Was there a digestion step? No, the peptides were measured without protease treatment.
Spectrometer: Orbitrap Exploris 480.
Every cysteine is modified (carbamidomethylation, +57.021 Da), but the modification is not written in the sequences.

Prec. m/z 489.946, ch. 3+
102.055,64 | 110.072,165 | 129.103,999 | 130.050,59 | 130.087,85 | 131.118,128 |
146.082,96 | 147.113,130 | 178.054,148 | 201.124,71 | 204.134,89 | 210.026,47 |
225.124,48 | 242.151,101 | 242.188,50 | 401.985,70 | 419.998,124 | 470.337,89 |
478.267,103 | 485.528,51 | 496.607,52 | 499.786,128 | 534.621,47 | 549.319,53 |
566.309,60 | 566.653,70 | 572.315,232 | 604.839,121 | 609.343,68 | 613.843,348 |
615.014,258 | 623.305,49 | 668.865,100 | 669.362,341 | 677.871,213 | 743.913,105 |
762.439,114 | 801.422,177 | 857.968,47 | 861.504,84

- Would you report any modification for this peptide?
  Negative.

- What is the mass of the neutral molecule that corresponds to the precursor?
  Neutral mass = 3 × (m/z − 1.00728) = 1466.816 Da.

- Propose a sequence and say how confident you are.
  {"LQEVHVSKETIGK": 0.99}

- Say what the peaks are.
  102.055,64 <Imm-E> | 110.072,165 <Imm-H> | 129.103,999 <y1-H2O> | 130.050,59 <unassigned> | 130.087,85 <y1-NH3> | 131.118,128 <unassigned> |
146.082,96 <unassigned> | 147.113,130 <y1> | 178.054,148 <unassigned> | 201.124,71 <y4-NH3²⁺> | 204.134,89 <y2> | 210.026,47 <unassigned> |
225.124,48 <b2-NH3> | 242.151,101 <b2> | 242.188,50 <unassigned> | 401.985,70 <unassigned> | 419.998,124 <unassigned> | 470.337,89 <unassigned> |
478.267,103 <unassigned> | 485.528,51 <unassigned> | 496.607,52 <unassigned> | 499.786,128 <y9²⁺> | 534.621,47 <unassigned> | 549.319,53 <y10²⁺> |
566.309,60 <unassigned> | 566.653,70 <unassigned> | 572.315,232 <unassigned> | 604.839,121 <y11-H2O²⁺> | 609.343,68 <unassigned> | 613.843,348 <y11²⁺> |
615.014,258 <unassigned> | 623.305,49 <unassigned> | 668.865,100 <y12-H2O²⁺> | 669.362,341 <y12-NH3²⁺> | 677.871,213 <y12²⁺> | 743.913,105 <unassigned> |
762.439,114 <y7> | 801.422,177 <unassigned> | 857.968,47 <unassigned> | 861.504,84 <y8>

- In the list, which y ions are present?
  y1, y2, y7, y8, y9, y10, y11 and y12.

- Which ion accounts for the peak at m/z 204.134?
  The ion observed at m/z 204.134 is y2. It represents the last 2 residues (GK), charge 1+.

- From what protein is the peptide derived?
  von Willebrand factor A domain-containing protein 2 (VWA2, Q5GFL6), residues 24 to 36.